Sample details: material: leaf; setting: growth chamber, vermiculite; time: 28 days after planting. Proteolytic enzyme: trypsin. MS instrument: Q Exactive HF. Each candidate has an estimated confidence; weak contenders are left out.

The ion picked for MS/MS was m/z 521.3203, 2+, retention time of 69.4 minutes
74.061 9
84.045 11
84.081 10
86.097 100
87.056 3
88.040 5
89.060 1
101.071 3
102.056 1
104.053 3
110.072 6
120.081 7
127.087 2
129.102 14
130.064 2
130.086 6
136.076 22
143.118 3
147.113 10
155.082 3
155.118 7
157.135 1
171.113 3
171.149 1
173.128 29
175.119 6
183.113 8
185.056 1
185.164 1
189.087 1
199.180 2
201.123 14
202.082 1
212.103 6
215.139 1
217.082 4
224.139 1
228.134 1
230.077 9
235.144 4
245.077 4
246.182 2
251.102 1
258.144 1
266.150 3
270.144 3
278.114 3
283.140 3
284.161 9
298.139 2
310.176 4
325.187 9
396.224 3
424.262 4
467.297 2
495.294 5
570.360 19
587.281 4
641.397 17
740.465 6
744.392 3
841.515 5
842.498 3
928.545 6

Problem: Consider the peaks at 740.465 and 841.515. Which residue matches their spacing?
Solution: Between the peaks lies a gap of 101.050, matching threonine (T), for which the residue mass is 101.048.

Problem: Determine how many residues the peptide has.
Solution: It contains 10 residues.

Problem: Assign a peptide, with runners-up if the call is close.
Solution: ISTVAPNLVK
Confidence: 99%
Other possibilities: none

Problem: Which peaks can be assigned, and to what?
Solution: y1 +K (147.113) | y2 +V (246.182) | y5 +PNL (570.360) | y6 +A (641.397) | y7 +V (740.465) | y8 +T (841.515) | y9 +S (928.545) | b2 +IS (201.123) | y1-H2O (129.102) | y1-NH3 (130.086) | b2-H2O (183.113) | b3-H2O (284.161) | a2 (173.128) | internal VA-CO (143.118) | internal VA (171.113) | internal ST (189.087) | internal PN (212.103) | internal NL (228.134) | internal APN (283.140) | internal PNL (325.187) | internal APNL (396.224) | imm(T) (74.061) | imm(K-NH3) (84.081) | imm(L/I) (86.097) | imm(N) (87.056)

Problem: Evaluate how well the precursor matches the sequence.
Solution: Expected m/z 521.3188; deviation +2.9 ppm.

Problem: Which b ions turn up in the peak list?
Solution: b2.

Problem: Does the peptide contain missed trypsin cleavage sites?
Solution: None present.

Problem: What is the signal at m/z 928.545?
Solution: The signal at m/z 928.545 corresponds to y9, namely the last 9 residues (STVAPNLVK), charge 1+.